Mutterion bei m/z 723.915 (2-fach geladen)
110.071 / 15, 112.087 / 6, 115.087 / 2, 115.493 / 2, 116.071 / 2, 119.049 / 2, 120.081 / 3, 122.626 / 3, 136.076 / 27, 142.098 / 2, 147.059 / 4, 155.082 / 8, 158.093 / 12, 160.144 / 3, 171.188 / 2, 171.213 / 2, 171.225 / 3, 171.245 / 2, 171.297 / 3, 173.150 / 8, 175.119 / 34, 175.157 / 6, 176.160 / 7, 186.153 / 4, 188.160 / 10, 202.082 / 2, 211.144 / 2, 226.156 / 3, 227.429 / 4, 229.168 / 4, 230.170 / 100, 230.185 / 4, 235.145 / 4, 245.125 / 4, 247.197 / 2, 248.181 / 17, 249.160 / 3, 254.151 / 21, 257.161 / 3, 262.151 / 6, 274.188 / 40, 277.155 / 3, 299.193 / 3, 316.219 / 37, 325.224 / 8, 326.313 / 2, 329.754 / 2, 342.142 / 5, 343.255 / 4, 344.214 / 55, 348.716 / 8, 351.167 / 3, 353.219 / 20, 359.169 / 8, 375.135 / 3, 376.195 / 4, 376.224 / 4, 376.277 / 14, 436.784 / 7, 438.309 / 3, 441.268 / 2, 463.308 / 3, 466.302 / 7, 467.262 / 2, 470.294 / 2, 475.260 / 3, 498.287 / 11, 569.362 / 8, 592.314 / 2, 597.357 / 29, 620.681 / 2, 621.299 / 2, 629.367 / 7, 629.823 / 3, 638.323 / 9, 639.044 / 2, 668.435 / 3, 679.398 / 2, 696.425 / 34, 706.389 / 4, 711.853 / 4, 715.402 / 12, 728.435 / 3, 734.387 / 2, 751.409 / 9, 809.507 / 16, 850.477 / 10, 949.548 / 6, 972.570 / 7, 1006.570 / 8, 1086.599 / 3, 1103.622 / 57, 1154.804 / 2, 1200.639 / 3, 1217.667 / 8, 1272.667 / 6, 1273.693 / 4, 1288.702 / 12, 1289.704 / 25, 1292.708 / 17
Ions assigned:
175.119,y(1)
262.151,y(2)
376.195,y(3)
475.260,y(4)
638.323,y(5)
751.409,y(6)
850.477,y(7)
949.548,y(8)
1006.570,y(9)
1103.622,y(10)
344.214,b(1)
441.268,b(2)
498.287,b(3)
597.357,b(4)
696.425,b(5)
809.507,b(6)
972.570,b(7)
158.093,y(1)-NH3
245.125,y(2)-NH3
359.169,y(3)-NH3
621.299,y(5)-NH3
734.387,y(6)-NH3
1086.599,y(10)-NH3
679.398,b(5)-NH3
316.219,a(1)
470.294,a(3)
569.362,a(4)
668.435,a(5)
715.402,parent-NH3++
155.082,PG internal
202.082,NS internal
249.160,IY-CO internal
254.151,PGV internal
277.155,IY internal
353.219,PGVV internal
376.224,VIY internal
466.302,PGVVI internal
629.367,PGVVIY internal
112.087,immonium R-NH3
136.076,immonium Y
230.170,tag ion
Ranking:
* [TMT6plex]-NPGVVIYVNSR [very high]
Share of listed intensity explained: 64%
Bonds covered: 10 of 10
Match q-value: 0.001
Stretches of unproven order: none

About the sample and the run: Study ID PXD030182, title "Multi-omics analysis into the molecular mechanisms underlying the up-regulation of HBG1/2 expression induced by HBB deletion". Sample species: Homo sapiens. Experimental condition: strain: HUDEP2; material: cells; mixed conditions: wild type and HBB knockout. Digestion protease: trypsin. The instrument in this experiment was LTQ Orbitrap; ions were fragmented by HCD.